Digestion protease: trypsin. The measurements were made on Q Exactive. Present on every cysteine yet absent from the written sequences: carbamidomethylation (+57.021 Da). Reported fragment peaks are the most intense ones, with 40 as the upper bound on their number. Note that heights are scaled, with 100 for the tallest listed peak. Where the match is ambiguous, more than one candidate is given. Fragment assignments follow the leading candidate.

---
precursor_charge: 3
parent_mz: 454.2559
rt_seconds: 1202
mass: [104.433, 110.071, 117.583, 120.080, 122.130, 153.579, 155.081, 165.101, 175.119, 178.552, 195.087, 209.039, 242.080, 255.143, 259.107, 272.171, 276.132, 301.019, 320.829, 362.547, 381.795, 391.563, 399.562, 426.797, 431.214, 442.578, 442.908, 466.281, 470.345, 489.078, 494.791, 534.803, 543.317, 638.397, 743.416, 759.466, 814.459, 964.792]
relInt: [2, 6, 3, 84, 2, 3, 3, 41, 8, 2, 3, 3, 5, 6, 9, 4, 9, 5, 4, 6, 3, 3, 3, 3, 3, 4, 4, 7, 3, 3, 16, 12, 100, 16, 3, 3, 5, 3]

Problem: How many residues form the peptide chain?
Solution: It contains 12 residues.

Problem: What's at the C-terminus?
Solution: The residue is arginine (R).

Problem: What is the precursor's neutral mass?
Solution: The neutral mass is 1359.746 Da, from (m/z − 1.00728) × 3.

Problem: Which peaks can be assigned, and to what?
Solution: 175.119 y1 | 272.171 y2 | 638.397 y6 | 466.281 y8 2+ | 494.791 y9 2+ | 543.317 y10 2+ | 362.547 y10 3+ | 276.132 b2 | 255.143 y2-NH3 | 534.803 y10-NH3 2+ | 259.107 b2-NH3 | 155.081 int(PG) | 195.087 int(GH) | 110.071 Imm-H | 120.080 Imm-F

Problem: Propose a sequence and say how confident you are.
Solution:
1) FQPGHRPVVAPR: near certain